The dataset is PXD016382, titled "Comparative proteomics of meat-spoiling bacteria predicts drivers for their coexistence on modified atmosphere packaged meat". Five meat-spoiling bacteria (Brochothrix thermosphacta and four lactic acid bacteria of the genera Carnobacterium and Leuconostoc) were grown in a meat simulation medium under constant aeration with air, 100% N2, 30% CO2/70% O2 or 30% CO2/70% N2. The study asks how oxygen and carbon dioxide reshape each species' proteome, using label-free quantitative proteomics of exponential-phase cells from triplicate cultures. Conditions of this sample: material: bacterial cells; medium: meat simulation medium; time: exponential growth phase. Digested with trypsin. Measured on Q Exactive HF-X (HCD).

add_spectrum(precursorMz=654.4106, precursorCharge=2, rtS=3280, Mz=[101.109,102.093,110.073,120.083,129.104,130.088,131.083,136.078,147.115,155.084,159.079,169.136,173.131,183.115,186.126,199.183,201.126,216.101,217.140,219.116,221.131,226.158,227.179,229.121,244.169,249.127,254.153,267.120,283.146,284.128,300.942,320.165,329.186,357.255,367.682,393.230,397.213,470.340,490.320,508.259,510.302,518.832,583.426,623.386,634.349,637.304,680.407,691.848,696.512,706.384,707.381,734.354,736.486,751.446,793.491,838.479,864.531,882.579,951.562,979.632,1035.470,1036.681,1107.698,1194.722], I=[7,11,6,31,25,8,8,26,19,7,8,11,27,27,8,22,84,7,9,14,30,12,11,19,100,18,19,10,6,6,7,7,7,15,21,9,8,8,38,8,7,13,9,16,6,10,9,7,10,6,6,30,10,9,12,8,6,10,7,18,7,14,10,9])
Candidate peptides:
#1 ISAGPGEIILIPK [99%]
Calculated mass: 1306.7860 Da; Explained intensity: 62%; Backbone bonds with an ion: 11 of 12; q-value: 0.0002; From protein: Cupin domain-containing protein (RAK27_04110, A0AAW9JML8); Location: 113-125; Order not shown by the fragments: G6-E7
Peak assignments: 147.12 [y1 +K], 244.17 [y2 +P], 357.26 [y3 +I], 470.34 [y4 +L], 583.43 [y5 +I], 696.51 [y6 +I], 882.58 [y8 +GE], 979.63 [y9 +P], 490.32 [y9++], 518.83 [y10++ +G], 1107.70 [y11 +A], 1194.72 [y12 +S], 201.13 [b2 +IS], 329.19 [b4 +AG], 838.48 [b9], 951.56 [b10 +L], 129.10 [y1-H2O], 130.09 [y1-NH3], 226.16 [y2-H2O], 183.12 [b2-H2O], 254.15 [b3-H2O], 707.38 [b8-H2O], 173.13 [a2], 131.08 [internal SA-CO], 155.08 [internal GP], 159.08 [internal SA], 199.18 [internal II-CO], 216.10 [internal SAG], 227.18 [internal II], 283.15 [internal AGPG], 284.13 [internal PGE], 397.21 [internal PGEI], 510.30 [internal PGEII], 623.39 [internal PGEIIL], 101.11 [Imm-K]